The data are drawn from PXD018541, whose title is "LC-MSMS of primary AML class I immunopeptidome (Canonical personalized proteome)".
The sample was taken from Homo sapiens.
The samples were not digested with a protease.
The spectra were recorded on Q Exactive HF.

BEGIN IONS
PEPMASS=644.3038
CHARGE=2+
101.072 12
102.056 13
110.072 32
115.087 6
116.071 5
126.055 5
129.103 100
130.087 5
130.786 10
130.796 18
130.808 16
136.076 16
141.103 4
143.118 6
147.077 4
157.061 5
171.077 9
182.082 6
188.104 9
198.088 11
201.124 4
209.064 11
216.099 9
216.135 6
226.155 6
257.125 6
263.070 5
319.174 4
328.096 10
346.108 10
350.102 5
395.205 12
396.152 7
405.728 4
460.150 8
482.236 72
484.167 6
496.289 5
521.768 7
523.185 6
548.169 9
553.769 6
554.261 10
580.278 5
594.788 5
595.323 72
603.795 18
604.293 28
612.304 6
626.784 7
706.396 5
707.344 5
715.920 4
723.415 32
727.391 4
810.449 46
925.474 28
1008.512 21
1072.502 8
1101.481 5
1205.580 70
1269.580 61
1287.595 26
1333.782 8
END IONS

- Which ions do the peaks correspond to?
  182.082  y1
395.205  y3
482.236  y4
595.323  y5
723.415  y6
810.449  y7
405.728  y7(2+)
925.474  y8
1072.502  y9
580.278  y10(2+)
216.099  b2
553.769  b10(2+)
706.396  y6-17
1008.512  y9-64
198.088  b2-18
346.108  b3-17
460.150  b4-18
548.169  b5-17
101.072  a1
188.104  a2
612.304  prec-64(2+)
1287.595  prec
350.102  internal SM[+15.9949]D
136.076  immonium Y

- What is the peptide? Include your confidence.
  QSM[+15.9949]DSKLSGRY (prob. 0.99)

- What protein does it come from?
  Small acidic protein (SMAP, O00193), residues 86 to 96.

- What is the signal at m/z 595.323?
  The ion y5 accounts for m/z 595.323: the last 5 residues (LSGRY), charge 1+.

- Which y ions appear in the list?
  y1, y3, y4, y5, y6, y7, y8, y9 and y10.